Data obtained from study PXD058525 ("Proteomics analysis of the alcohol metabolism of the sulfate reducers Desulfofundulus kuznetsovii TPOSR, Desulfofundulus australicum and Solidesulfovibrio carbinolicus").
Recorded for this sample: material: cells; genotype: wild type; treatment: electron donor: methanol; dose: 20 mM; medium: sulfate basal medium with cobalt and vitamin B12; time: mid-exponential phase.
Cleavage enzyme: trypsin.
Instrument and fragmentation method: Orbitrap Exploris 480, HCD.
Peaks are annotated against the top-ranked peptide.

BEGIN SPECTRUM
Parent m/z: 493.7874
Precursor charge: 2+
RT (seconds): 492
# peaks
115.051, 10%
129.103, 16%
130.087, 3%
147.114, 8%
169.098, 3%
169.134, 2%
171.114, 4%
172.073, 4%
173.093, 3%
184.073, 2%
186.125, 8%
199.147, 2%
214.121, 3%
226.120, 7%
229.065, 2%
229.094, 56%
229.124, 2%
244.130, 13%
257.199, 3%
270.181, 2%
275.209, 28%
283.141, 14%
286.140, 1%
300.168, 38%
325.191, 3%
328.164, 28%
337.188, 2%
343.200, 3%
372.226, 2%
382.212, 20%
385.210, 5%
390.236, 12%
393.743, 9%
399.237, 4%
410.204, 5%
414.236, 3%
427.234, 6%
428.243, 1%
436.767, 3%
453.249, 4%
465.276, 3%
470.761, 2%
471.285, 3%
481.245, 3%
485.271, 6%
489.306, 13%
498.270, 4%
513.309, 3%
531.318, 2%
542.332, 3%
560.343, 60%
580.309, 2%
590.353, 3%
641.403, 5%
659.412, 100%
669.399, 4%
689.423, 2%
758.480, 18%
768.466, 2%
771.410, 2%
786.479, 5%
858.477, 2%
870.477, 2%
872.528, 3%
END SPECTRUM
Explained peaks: y(1) = 147.114, y(2) = 275.209, y(3) = 390.236, y(4) = 489.306, y(5) = 560.343, y(6) = 659.412, y(7) = 758.480, y(8) = 872.528, y(8)++ = 436.767, y(9)++ = 465.276, b(2) = 115.051, b(3) = 229.094, b(4) = 328.164, b(5) = 427.234, b(6) = 498.270, y(1)-H2O = 129.103, y(1)-NH3 = 130.087, y(2)-H2O = 257.199, y(3)-H2O = 372.226, y(5)-H2O = 542.332, y(6)-H2O = 641.403, b(5)-NH3 = 410.204, b(6)-NH3 = 481.245, b(7)-NH3 = 580.309, a(4) = 300.168, a(5) = 399.237, precursor-NH3++ = 485.271, internal VA = 171.114, internal GN = 172.073, internal NV-CO = 186.125, internal VV = 199.147, internal NV = 214.121, internal DK = 244.130, internal VVA = 270.181, internal AVD = 286.140, internal VDK = 343.200, internal VAVD = 385.210, internal AVDK = 414.236
Best match: GGNVVAVDKK
How sure: 99%
Also possible: none
Elemental formula: C42H75N13O14 | Theoretical neutral mass: 985.5556 Da | Error: +4.7 ppm | Cleavages seen: 9 of 9 | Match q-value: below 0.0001 | Precursor neutral mass: 985.560 Da | Residues whose order the peaks leave open: none